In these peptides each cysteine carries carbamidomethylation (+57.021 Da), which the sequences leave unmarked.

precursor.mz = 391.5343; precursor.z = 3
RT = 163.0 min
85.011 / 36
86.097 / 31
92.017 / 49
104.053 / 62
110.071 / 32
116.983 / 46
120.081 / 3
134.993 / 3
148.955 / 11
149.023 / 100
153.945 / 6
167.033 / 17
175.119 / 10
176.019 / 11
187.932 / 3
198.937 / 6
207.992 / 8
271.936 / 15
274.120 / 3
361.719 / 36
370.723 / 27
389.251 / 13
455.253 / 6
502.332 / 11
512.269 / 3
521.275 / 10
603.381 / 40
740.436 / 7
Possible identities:
1. MDWHTLLTR (confident, 99%)
Modifications: none; Error: +0.2 ppm; Matched intensity: 48%; Bond coverage: 6 of 8
Assignments: 86.10 immonium L/I, 104.05 immonium M, 110.07 immonium H, 175.12 y1, 361.72 y6-H2O++, 370.72 y6++, 389.25 y3, 455.25 y7-NH3++, 502.33 y4, 512.27 y8-H2O++, 521.28 y8++, 603.38 y5, 740.44 y6

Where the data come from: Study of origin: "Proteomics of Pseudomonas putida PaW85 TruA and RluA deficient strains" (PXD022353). Material from Pseudomonas putida KT2440 was analysed. Experimental condition: strain: PaW85 (KT2440 isogenic); material: whole cells; genotype: wild type; medium: M9 glucose + casamino acids; time: mid-log phase. Proteolysis was carried out with trypsin. The experiment used LTQ Orbitrap XL as its mass spectrometer.